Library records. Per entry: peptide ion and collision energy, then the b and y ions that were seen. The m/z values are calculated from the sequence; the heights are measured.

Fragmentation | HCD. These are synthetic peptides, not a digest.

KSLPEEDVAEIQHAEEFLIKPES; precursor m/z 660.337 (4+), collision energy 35
106.050 90 "y1"
216.134 20 "b2"
235.092 30 "y2"
278.160 10 "b5++"
287.166 20 "y5++"
329.218 210 "b3"
332.145 999 "y3"
342.682 20 "b6++"
343.708 20 "y6++"
400.195 20 "b7++"
426.271 30 "b4"
460.240 400 "y4"
485.248 20 "b9++"
549.769 10 "b10++"
555.314 160 "b5"
573.324 250 "y5"
650.333 110 "y11++"
684.356 60 "b6"
686.408 100 "y6"
714.362 20 "y12++"
738.870 50 "b13++"
770.904 50 "y13++"
774.389 60 "b14++"
799.383 639 "b7"
833.477 40 "y7"
835.425 60 "y14++"
838.910 90 "b15++"
870.944 80 "y15++"
898.452 140 "b8"
903.431 230 "b16++"
969.489 70 "b9"
976.965 70 "b17++"
977.991 30 "y17++"
1033.507 20 "b18++"
1091.562 20 "y9"
1098.531 60 "b10"
1162.599 30 "y10"
1211.615 30 "b11"
1299.658 20 "y11"
1339.674 20 "b12"

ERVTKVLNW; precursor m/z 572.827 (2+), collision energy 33
205.097 440 "y1"
286.151 120 "b2"
307.685 10 "b5++"
319.140 759 "y2"
357.219 160 "b6++"
385.219 70 "b3"
413.761 330 "b7++"
432.224 90 "y3"
470.782 330 "b8++"
486.267 230 "b4"
508.306 220 "y8++"
531.293 20 "y4"
614.362 569 "b5"
659.388 30 "y5"
713.430 749 "b6"
760.435 20 "y6"
826.515 999 "b7"
859.504 30 "y7"
940.557 250 "b8"

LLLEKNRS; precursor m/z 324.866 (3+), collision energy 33
227.175 110 "b2"
262.151 110 "y2"
373.711 230 "y6++"
376.194 320 "y3"
430.253 140 "y7++"
504.289 679 "y4"
633.331 999 "y5"
746.416 879 "y6"

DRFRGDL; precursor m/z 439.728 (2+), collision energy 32
132.102 170 "y1"
247.129 50 "y2"
272.135 100 "b2"
288.156 150 "b4++"
316.667 260 "b5++"
374.180 919 "b6++"
382.214 999 "y6++"
419.204 50 "b3"
460.251 60 "y4"
607.320 320 "y5"

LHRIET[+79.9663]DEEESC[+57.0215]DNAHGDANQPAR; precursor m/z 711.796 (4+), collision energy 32
175.119 100 "y1"
251.150 230 "b2"
260.671 30 "b4++"
325.193 220 "b5++"
343.209 260 "y3"
407.251 130 "b3"
473.213 220 "b7++"
483.231 340 "y9++"
518.750 60 "y10++"
520.335 100 "b4"
537.734 180 "b8++"
575.771 170 "y11++"
585.310 90 "y5"
602.256 180 "b9++"
633.284 210 "y12++"
649.378 170 "b5"
656.347 190 "y6"
666.777 70 "b10++"
713.300 400 "y13++"
756.816 999 "y14++"
771.374 120 "y7"
821.337 639 "y15++"
828.396 639 "y8"
865.345 150 "y22+++"
885.858 300 "y16++"
945.419 60 "b7"
950.380 150 "y17++"
965.455 250 "y9"
1007.893 60 "y18++"
1036.492 50 "y10"
1074.462 50 "b8"
1150.535 40 "y11"

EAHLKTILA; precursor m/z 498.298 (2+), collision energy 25
201.087 60 "b2"
203.139 619 "y2"
338.146 260 "b3"
397.232 140 "b7++"
398.258 999 "y7++"
433.777 200 "y8++"
451.230 120 "b4"
453.774 689 "b8++"
545.366 200 "y5"
658.450 230 "y6"
680.373 60 "b6"
793.457 370 "b7"
795.509 100 "y7"
906.541 80 "b8"